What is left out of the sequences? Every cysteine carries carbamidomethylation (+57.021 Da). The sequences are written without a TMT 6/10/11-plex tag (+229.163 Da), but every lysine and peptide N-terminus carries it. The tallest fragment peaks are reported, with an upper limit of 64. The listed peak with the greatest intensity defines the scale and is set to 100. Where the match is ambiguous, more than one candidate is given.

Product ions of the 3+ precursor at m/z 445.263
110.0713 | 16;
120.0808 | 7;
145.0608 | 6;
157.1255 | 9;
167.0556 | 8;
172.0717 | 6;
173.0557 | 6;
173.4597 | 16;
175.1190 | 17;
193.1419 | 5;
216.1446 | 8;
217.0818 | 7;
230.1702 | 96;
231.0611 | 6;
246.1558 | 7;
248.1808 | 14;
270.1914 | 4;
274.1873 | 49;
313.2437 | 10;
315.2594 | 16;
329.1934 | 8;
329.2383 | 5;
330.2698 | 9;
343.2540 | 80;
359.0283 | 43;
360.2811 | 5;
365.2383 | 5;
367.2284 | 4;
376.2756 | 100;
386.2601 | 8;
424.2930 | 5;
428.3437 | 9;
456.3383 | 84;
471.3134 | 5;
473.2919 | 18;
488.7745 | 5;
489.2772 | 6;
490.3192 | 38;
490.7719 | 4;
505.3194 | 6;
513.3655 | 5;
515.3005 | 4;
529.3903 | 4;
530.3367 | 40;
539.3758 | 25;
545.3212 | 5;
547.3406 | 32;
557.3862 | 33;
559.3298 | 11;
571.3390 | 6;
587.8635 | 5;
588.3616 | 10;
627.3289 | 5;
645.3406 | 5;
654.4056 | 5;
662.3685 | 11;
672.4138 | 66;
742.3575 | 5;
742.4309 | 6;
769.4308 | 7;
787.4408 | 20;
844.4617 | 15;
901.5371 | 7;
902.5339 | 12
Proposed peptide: LLTDDGNK - 0.99
Modifications: only the fixed ones | Chemical formula: C52[13C]8H102N12[15N]2O19 | Monoisotopic mass: 1332.7655 Da | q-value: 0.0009 | Species: Homo sapiens | Precursor neutral mass: 1332.767 Da | Order not fixed by the main ion series: none
Annotated peaks:
| m/z | ion |
|---|---|
| 145.06 | int DG-CO |
| 172.07 | int GN |
| 173.06 | int DG |
| 217.08 | int TD |
| 230.17 | tag ion |
| 231.06 | int DD |
| 315.26 | a1 |
| 343.25 | b1 |
| 376.28 | y1 |
| 428.34 | a2 |
| 456.34 | b2 |
| 473.29 | y2-NH3 |
| 490.32 | y2 |
| 529.39 | a3 |
| 539.38 | b3-H2O |
| 547.34 | y3 |
| 557.39 | b3 |
| 645.34 | y4-NH3 |
| 654.41 | b4-H2O |
| 662.37 | y4 |
| 672.41 | b4 |
| 769.43 | b5-H2O |
| 787.44 | b5 |
| 844.46 | b6 |

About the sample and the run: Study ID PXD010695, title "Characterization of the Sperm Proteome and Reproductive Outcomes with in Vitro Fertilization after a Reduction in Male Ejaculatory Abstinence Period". The sample is from Homo sapiens. Conditions of this sample: material: sperm from semen; clinical group: normal. Digested with trypsin. The instrument was Orbitrap Fusion, and the fragmentation method was HCD.